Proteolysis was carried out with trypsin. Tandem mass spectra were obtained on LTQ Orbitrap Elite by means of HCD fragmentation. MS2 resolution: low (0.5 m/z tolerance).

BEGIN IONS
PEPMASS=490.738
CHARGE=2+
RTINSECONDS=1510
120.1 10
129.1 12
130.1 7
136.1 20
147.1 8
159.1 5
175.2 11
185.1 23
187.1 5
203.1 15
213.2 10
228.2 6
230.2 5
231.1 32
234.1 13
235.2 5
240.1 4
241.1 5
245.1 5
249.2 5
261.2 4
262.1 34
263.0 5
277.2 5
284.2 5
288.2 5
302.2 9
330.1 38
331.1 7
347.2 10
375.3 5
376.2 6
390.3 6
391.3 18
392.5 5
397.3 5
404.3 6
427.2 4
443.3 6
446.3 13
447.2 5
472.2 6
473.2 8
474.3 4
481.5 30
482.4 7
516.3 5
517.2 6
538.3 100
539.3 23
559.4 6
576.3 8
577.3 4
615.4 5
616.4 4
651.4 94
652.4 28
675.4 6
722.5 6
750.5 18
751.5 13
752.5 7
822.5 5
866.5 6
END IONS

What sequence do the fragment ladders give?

The precursor ion at m/z 490.738 carries charge 2+, so its neutral mass is 979.461 Da.

From a start of water plus a proton (19.018), the y ions read from the C-terminal end:
y1 175.2: +156.2 = R
y2 262.1: +86.9 = S
y3 391.3: +129.2 = E
y4 538.3: +147.0 = F
y5 651.4: +113.1 = L/I
y6 750.5: +99.1 = V
Spacing between the final y ion and MH+: 230.0 = a mass that would fit D + D, or E + T, or M + V

b series from the N-terminal end, starting value H+ (1.007):
b2 231.1: +230.1 = a mass that would fit D + D, or E + T, or M + V
b3 330.1: +99.0 = V
b4 443.3: +113.2 = L/I

What the steps support is [230.1 Da]VLFESR; they leave the rest open. Leu and Ile weigh the same, so both are written L.

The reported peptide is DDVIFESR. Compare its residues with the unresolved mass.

DD weighs 230.054, for the gap of 230.1.
The peptide's calculated mass is 979.461 Da.

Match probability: 0.99
Fragment ions: 175.2 y1 | 262.1 y2 | 391.3 y3 | 538.3 y4 | 651.4 y5 | 750.5 y6 | 231.1 b2 | 330.1 b3 | 443.3 b4 | 213.2 b2-H2O | 203.1 a2 | 302.2 a3 | 120.1 imm(F) | 539.3 y4 M+1 | 652.4 y5 M+1